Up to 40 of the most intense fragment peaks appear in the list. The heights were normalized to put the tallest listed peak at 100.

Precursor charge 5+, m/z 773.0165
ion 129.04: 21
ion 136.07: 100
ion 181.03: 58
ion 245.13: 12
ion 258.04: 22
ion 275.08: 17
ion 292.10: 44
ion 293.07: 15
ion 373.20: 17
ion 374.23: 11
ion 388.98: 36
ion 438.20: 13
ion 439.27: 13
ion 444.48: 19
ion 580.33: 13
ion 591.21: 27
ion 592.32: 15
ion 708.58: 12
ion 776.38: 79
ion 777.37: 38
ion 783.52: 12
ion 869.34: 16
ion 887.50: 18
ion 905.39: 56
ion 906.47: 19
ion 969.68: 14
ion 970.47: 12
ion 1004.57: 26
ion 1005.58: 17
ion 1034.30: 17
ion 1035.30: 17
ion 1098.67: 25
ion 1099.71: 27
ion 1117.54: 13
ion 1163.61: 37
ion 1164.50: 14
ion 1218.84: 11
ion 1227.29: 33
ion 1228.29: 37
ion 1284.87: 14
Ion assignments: 438.20 = y4 | 580.33 = y6 | 776.38 = y8 | 905.39 = y9 | 1004.57 = y10 | 1117.54 = y11 | 1034.30 = y29+++ | 292.10 = b2 | 129.04 = y1-H2O | 887.50 = y9-H2O | 275.08 = b2-NH3 | 388.98 = y8++ or b3 | 136.07 = imm Y | 777.37 = y8 iso1 | 906.47 = y9 iso1 | 1005.58 = y10 iso1
Proposed peptide: YQPFKPLSIGGIIILRDTSEEEEQLVEPVAAHGPK
P(correct): 90%
PTMs: none
Formula: C175H278N44O54
Bonds covered: 8 of 34
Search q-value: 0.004

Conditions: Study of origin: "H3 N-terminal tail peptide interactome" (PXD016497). In terms of species, the sample is from Xenopus laevis. Sample conditions: material: egg extract; extract: biotinylated H3.3 N-terminal tail peptide pull-down, streptavidin beads. Digestion was done with trypsin. Which instrument and fragmentation? Orbitrap Fusion and HCD. Low-resolution MS/MS; allow 0.5 m/z on fragment masses.